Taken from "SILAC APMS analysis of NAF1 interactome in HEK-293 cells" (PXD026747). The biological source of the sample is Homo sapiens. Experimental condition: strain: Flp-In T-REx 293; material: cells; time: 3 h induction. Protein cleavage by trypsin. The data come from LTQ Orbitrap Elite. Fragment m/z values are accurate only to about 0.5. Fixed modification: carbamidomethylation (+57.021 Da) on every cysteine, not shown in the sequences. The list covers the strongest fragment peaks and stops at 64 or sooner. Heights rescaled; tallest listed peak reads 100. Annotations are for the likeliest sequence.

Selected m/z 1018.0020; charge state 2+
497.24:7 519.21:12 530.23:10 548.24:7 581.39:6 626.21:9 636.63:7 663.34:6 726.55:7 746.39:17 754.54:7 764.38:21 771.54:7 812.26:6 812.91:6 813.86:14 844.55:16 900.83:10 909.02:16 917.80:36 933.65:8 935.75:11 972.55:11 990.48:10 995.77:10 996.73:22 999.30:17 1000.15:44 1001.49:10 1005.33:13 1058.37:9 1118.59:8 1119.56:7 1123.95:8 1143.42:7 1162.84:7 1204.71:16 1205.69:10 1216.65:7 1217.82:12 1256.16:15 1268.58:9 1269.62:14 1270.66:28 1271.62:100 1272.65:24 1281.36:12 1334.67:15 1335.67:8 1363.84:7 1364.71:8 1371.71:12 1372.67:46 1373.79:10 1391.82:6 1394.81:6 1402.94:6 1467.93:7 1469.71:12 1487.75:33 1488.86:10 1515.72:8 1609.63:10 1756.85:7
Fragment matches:
y4: 497.24
y5: 626.21
y6: 754.54
y10: 1271.62
y11: 1372.67
y12: 1487.75
y14²⁺: 844.55
y15²⁺: 917.80
b5: 548.24
b6: 663.34
b7: 764.38
b9: 990.48
b10: 1118.59
b14: 1609.63
b15: 1756.85
y12-H2O: 1469.71
y15-H2O²⁺: 909.02
b5-H2O: 530.23
b7-H2O: 746.39
b9-H2O: 972.55
b10 iso1: 1119.56
y10 iso1: 1272.65
y11 iso1: 1373.79
y12 iso1: 1488.86
Candidate: SIFSLDTPEQYQEAFQK[Label:2H(4)] (99%)
Mods: a SILAC label on K17
Precursor error: +0.5 ppm
Share of listed intensity explained: 50%
Residues the ladder does not order: S1-I2, S4-L5, P8-E9, Q16-K17